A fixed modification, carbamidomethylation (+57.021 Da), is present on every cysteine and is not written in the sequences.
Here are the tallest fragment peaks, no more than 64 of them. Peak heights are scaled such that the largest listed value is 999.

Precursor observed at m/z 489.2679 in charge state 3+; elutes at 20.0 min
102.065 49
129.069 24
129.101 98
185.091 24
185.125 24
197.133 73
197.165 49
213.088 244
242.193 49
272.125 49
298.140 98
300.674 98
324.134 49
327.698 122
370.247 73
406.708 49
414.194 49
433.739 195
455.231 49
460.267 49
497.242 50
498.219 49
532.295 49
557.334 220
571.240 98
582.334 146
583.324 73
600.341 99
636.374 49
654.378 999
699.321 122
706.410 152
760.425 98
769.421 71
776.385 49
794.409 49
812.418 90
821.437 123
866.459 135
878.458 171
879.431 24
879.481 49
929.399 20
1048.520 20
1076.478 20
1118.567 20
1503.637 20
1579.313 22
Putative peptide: LKQETPDPPEALK
Certainty: 90%
PTMs: none; Calculated monoisotopic mass: 1464.7824 Da; Precursor error: -0.4 ppm; Protein: Presequence protease 1, chloroplastic/mitochondrial-like (LOC101514969, A0A1S2YWZ3); Neutral mass: 1464.782 Da
Peaks accounted for:
y5 557.334
y6 654.378
y6 2+ 327.698
y7 769.421
y8 866.459
y8 2+ 433.739
b3 370.247
b5 600.341
b5 2+ 300.674
b7 812.418
b7 2+ 406.708
b8 2+ 455.231
y6-H2O 636.374
b5-H2O 582.334
b5-NH3 583.324
b7-H2O 794.409
b10-NH3 1118.567
internal PD 213.088
internal PEA 298.140

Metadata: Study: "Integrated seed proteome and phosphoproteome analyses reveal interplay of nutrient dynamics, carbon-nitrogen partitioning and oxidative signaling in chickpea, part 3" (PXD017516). The analysed material came from Cicer arietinum. Experimental condition: material: seed; extract: TiO2 phosphopeptide enrichment. Digestion: trypsin. Acquisition instrument: TripleTOF 6600.